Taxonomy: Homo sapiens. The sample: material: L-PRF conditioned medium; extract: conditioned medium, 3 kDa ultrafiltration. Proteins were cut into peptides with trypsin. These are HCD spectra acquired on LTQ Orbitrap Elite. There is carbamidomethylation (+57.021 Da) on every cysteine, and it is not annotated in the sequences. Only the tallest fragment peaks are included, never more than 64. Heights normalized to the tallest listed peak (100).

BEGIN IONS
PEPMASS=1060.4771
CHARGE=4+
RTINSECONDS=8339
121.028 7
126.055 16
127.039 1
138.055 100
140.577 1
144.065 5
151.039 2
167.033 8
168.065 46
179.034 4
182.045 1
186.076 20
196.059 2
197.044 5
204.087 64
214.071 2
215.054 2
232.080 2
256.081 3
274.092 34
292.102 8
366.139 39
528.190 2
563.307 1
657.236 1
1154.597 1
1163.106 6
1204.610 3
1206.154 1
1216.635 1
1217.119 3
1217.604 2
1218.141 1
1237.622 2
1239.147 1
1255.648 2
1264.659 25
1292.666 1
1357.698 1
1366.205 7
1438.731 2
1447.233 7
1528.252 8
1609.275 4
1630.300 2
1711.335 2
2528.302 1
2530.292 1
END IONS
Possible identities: unassigned
Observed mass: 4237.879 Da